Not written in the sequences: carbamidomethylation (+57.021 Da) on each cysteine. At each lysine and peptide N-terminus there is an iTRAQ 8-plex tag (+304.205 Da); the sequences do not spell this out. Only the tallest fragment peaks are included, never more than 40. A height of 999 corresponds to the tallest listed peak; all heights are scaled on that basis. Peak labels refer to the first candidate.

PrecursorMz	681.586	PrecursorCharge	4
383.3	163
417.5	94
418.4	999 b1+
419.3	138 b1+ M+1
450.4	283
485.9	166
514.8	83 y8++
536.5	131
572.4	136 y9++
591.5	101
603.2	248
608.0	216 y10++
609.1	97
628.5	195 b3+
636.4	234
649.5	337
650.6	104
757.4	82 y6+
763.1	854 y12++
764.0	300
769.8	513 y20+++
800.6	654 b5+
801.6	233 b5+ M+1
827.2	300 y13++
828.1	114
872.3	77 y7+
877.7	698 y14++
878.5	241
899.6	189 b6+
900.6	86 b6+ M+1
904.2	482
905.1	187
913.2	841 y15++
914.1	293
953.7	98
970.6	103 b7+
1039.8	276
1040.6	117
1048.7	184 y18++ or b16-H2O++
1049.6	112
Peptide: LPIGDVATQYFADRDM[Oxidation]FCAGR
Assignment confidence: 0.99
Also possible: none found
Formula: C112[13C]7H183N32[15N]O36S2
Explained intensity: 61%
Backbone bonds with an ion: 12 of 20
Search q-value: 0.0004
Precursor neutral mass: 2722.315 Da
Order not shown by the fragments: P2-I3, G4-D5, Y10-F11, M16-R21

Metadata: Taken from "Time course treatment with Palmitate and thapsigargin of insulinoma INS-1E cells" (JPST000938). The origin of the sample is Rattus rattus. Sample conditions: material: INS-1E insulinoma cells; strain: INS-1E. Peptides were produced with trypsin as the protease. Run on LTQ Orbitrap Velos, fragmented with CID. Fragment masses are of low resolution, good to about 0.5 m/z.